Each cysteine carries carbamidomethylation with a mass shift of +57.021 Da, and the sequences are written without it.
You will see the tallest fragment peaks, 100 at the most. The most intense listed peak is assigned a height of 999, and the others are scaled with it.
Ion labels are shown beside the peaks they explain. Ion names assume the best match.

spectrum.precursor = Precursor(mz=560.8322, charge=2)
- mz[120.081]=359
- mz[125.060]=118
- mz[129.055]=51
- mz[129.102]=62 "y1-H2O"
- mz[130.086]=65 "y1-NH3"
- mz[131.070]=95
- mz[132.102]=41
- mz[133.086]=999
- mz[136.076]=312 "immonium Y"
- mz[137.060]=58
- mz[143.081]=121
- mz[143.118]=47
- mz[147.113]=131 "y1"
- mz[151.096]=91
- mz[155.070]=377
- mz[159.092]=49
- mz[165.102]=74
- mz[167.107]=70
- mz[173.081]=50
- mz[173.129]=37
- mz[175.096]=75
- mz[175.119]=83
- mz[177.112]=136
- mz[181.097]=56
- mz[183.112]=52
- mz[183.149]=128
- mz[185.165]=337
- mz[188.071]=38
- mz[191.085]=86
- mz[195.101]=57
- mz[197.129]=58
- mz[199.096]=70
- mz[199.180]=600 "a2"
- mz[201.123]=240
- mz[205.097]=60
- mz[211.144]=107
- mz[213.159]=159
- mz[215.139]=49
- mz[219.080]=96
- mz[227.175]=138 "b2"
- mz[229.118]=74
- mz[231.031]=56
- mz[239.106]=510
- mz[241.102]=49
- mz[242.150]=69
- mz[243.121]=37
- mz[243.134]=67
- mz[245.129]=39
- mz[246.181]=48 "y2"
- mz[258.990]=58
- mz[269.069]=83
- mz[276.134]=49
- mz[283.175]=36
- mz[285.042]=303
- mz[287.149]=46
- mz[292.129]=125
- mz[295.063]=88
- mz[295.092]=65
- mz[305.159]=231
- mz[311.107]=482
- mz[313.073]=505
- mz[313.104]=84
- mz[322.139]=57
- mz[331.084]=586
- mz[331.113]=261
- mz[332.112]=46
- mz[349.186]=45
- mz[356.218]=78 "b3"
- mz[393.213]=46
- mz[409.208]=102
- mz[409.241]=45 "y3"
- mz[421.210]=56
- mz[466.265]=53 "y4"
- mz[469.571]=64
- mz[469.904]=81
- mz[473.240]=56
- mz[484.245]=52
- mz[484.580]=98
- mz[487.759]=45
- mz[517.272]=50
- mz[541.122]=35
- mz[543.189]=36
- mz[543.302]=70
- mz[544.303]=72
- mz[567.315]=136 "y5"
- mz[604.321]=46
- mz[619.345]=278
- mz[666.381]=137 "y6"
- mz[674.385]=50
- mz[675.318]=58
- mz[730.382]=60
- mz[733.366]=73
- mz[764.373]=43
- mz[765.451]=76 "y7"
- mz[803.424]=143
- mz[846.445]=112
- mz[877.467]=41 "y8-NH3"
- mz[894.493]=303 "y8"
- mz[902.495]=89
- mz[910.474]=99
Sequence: LIEVVTGYVK
ID confidence: 98%
Modifications: none
Calculated mass: 1119.6540 Da
Error: -3.7 ppm
Share of listed intensity explained: 18%
Observed mass: 1119.650 Da
Peptide ends: one end was not made by the enzyme
Order not fixed by the main ion series: none

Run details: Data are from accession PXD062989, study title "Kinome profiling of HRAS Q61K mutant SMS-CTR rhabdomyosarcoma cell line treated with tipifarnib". Biological source: Homo sapiens. Sample conditions: strain: SMS-CTR; material: rhabdomyosarcoma cell line; genotype: HRAS Q61K mutant; extract: multiplexed kinase inhibitor bead enrichment. Digestion was done with trypsin. The instrument in this experiment was Q Exactive HF; ions were fragmented by HCD.